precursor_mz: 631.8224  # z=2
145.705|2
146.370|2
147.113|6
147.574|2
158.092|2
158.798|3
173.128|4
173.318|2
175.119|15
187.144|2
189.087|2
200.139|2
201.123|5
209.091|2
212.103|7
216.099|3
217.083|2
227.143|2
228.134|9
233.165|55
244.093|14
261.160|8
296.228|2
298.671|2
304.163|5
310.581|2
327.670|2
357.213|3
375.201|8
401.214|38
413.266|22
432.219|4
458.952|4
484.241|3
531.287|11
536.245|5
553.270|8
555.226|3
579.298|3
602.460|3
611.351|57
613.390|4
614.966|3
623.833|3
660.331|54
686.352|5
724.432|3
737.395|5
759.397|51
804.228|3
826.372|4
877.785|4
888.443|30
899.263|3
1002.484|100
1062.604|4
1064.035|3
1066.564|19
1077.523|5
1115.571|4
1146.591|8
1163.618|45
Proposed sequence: FLNEVEVQER
Conf.: 99%
Alternative assignments: none in contention
Molecular formula: C55H87N15O19; Explained intensity: 54%; Organism: Mus musculus; Measured neutral mass: 1261.630 Da; Order not fixed by the main ion series: none
Marked peaks: 175.119 is y1, 304.163 is y2, 432.219 is y3, 531.287 is y4, 660.331 is y5, 759.397 is y6, 888.443 is y7, 1002.484 is y8, 1115.571 is y9, 261.160 is b2, 375.201 is b3, 158.092 is y1-NH3, 233.165 is a2, 200.139 is LN-CO internal, 216.099 is NE-CO internal, 228.134 is LN internal, 244.093 is NE internal

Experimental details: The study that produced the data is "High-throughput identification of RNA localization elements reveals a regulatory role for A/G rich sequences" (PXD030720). Organism: Mus musculus. Conditions of this sample: material: RNA pull-down eluate from differentiated neuronal cell lysate; extract: desthiobiotinylated RNA affinity purification. For digestion, trypsin was used. The spectra were recorded on Q Exactive HF. Fragments with a clear isotope pattern were recalculated as singly charged ions.